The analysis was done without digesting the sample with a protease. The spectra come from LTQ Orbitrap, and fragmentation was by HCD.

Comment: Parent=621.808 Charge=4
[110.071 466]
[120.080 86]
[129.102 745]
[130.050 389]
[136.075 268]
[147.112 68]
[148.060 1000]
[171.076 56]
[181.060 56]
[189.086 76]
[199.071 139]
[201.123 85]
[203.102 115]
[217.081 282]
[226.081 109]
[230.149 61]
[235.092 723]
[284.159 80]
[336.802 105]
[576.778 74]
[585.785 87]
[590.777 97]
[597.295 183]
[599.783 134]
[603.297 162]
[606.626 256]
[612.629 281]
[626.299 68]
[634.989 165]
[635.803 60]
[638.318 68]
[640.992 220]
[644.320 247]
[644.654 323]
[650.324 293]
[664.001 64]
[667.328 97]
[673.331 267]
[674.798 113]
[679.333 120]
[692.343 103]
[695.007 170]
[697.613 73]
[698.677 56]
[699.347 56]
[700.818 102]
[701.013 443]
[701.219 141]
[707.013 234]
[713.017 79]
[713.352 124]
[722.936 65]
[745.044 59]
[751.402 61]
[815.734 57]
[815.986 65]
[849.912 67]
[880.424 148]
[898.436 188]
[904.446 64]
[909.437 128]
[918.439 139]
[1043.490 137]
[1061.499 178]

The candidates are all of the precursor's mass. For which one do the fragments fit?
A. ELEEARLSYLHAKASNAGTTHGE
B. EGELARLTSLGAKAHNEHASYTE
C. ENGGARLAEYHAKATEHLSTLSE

C, which is ENGGARLAEYHAKATEHLSTLSE. Matched b and y ions stand at 2 for A, 1 for B and 12 for C.

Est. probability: 0.99
Matched peaks: 148.060 is y1; 235.092 is y2; 898.436 is b9; 1061.499 is b10; 599.783 is b11^2+; 699.347 is b13^2+; 849.912 is b16^2+; 918.439 is b17^2+; 612.629 is b17^3+; 650.324 is b18^3+; 679.333 is b19^3+; 713.017 is b20^3+; 130.050 is y1-18; 217.081 is y2-18; 226.081 is b2-18; 880.424 is b9-18; 1043.490 is b10-18; 590.777 is b11-18^2+; 626.299 is b12-18^2+; 909.437 is b17-18^2+; 171.076 is int ST-18; 189.086 is int ST; 201.123 is int LS; 110.071 is H immonium; 136.075 is Y immonium; 713.352 is b20^3+ isotope